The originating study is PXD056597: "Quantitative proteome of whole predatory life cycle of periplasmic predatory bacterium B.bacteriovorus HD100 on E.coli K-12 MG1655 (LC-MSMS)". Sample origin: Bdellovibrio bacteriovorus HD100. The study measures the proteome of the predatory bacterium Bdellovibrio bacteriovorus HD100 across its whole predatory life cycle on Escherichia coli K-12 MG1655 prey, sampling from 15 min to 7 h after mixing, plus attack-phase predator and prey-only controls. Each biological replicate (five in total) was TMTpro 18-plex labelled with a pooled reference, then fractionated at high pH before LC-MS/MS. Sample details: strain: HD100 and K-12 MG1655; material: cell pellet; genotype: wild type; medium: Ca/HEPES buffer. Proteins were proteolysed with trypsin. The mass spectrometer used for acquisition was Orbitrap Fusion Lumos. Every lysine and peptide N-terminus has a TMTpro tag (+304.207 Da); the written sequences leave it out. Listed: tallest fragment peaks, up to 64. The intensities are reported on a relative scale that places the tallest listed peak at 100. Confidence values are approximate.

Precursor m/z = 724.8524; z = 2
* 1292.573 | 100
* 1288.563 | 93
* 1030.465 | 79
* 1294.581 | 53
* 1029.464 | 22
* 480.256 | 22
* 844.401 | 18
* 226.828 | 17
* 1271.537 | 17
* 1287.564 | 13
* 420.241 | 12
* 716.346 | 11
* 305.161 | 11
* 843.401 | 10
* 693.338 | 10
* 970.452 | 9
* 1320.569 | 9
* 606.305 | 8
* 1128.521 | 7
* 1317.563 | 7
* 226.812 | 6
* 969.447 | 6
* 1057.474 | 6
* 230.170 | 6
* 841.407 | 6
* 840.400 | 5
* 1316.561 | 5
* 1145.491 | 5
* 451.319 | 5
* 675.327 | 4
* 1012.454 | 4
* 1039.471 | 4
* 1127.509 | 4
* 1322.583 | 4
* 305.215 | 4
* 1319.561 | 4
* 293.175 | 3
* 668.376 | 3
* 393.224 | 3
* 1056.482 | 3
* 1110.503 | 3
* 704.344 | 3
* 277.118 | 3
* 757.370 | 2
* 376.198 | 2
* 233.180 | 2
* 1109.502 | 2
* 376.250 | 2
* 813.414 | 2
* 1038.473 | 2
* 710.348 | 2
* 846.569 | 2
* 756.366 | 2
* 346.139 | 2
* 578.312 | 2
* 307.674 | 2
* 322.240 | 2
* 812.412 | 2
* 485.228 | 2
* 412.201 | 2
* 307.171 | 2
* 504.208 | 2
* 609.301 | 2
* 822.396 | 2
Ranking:
1. DGESFESAFR | secure
Formula: C57[13C]7H94N14[15N]2O22; Calculated monoisotopic mass: 1447.6904 Da; Precursor mass error: -0.1 ppm; Backbone bonds with an ion: 7 of 9; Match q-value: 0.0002; From protein: Small ribosomal subunit protein bS21 (rpsU, Q6MR60); Location: 8-17; Organism: Bdellovibrio bacteriovorus; Precursor neutral mass: 1447.690 Da
Matched peaks:
305.161: y2-NH3
305.215: cleaved tag
376.198: y3-NH3
393.224: y3
420.241: b1
480.256: y4
578.312: a3
606.305: b3
609.301: y5
675.327: b4-H2O
693.338: b4
756.366: y6
812.412: a5
822.396: b5-H2O
840.400: b5
841.407: b5 M+1
843.401: y7
969.447: b6
1029.464: y9
1038.473: b7-H2O
1056.482: b7
1109.502: b8-H2O
1127.509: b8